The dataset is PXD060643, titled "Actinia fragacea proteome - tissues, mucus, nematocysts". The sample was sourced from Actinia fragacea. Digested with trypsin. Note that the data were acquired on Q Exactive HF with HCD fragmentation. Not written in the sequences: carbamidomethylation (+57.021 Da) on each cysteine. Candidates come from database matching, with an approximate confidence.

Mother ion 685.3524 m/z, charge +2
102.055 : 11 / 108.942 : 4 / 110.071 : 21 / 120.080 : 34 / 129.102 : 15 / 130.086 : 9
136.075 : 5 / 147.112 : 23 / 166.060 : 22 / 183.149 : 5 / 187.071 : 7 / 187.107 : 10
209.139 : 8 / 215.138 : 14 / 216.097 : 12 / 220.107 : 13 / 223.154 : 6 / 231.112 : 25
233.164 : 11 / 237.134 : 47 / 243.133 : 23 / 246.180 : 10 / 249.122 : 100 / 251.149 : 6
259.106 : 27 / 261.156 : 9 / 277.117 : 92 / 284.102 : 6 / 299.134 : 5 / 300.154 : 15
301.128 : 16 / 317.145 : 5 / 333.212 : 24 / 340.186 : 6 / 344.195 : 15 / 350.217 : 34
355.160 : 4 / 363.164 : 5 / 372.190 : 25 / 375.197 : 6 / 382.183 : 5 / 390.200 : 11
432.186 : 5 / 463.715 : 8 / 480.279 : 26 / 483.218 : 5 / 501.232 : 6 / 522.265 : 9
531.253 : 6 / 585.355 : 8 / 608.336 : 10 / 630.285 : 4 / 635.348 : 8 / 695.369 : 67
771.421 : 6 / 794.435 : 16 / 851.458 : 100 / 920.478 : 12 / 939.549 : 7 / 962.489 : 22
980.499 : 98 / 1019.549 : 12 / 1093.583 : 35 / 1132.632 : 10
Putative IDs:
1. EFIEGVSQFSVK - secure, 99%
Modified residues: none
Chemical formula: C63H96N14O20
Mass error: -1.7 ppm
Intensity explained: 69%
Bond coverage: 10 of 11
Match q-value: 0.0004
Measured neutral mass: 1368.690 Da
Stretches of unproven order: E1-F2
Fragment annotation: 102.055 = a1 | 120.080 = Imm-F | 129.102 = y1-H2O | 130.086 = y1-NH3 | 147.112 = y1 | 187.071 = int(EG) | 187.107 = int(VS) | 215.138 = int(IE-CO) | 216.097 = int(SQ) | 243.133 = int(IE) | 246.180 = y2 | 249.122 = a2 | 259.106 = b2-H2O | 277.117 = b2 | 300.154 = int(IEG) | 333.212 = y3 | 363.164 = int(SQF) | 372.190 = b3-H2O | 390.200 = b3 | 480.279 = y4 | 501.232 = b4-H2O | 608.336 = y5 | 695.369 = y6 | 794.435 = y7 | 851.458 = y8 | 962.489 = y9-H2O | 980.499 = y9 | 1093.583 = y10